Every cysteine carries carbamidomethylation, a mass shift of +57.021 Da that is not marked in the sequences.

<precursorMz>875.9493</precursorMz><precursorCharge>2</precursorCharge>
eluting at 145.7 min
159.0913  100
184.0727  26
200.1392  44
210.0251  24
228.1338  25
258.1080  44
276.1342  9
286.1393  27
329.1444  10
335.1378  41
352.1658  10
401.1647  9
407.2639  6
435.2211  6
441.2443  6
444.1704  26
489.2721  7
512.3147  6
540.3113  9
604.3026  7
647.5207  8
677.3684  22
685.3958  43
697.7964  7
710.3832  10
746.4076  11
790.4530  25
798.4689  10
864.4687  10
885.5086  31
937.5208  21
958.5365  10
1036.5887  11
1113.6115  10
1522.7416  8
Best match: NIVNVHIFVSEFWF
P(correct): 99%
Chemical formula: C87H119N19O20
Precursor error: -2.2 ppm
From protein: Fibulin-1 (FBLN1, B5X3N0)
Position in protein: 680-693
Species: Salmo salar
Fragment ions: 159.0913 is imm(W) | 200.1392 is a2 | 228.1338 is b2 | 352.1658 is y2 | 441.2443 is b4 | 512.3147 is a5 | 540.3113 is b5 | 677.3684 is b6 | 790.4530 is b7 | 937.5208 is b8 | 1036.5887 is b9

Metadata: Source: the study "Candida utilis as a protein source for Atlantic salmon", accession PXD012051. Biological source: Salmo salar. Recorded for this sample: material: blood plasma. Digestion of the proteins employed trypsin. Spectra were acquired on Q Exactive.